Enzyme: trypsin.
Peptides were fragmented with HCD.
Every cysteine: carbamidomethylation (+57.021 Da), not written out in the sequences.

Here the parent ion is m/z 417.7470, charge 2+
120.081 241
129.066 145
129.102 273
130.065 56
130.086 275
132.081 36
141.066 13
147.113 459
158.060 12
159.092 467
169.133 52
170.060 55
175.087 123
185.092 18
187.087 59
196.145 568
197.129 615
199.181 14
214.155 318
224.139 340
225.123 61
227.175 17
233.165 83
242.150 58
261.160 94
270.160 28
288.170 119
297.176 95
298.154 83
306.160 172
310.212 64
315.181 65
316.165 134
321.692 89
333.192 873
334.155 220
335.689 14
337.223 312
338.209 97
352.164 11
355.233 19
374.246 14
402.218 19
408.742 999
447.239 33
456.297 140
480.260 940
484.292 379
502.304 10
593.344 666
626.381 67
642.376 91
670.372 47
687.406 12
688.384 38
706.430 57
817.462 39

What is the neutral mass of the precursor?
Using (m/z − 1.00728) × 2, the mass is 833.479 Da.

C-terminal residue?
The residue is lysine (K).

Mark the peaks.
y1+ = 147.113, y2+ = 333.192, y3+ = 480.260, y4+ = 593.344, y4++ = 297.176, y5+ = 706.430, b2+ = 242.150, b3+ = 355.233, b4+ = 502.304, b5+ = 688.384, y1-H2O+ = 129.102, y1-NH3+ = 130.086, y2-H2O+ = 315.181, y2-NH3+ = 316.165, b2-H2O+ = 224.139, b2-NH3+ = 225.123, b3-H2O+ = 337.223, b3-NH3+ = 338.209, b4-H2O+ = 484.292, b5-H2O+ = 670.372, a2+ = 214.155, parent-H2O++ = 408.742, II-CO internal = 199.181, II internal = 227.175, IF-CO internal = 233.165, IF internal = 261.160, FW-CO internal = 306.160, FW internal = 334.155, IIF internal = 374.246, IFW internal = 447.239, immonium F = 120.081, immonium W = 159.092

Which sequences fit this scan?
QIIFWK
Posterior probability: 0.99

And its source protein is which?
Protein FAN (NSMAF, Q92636), residues 909 to 914.

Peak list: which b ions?
b2, b3, b4 and b5.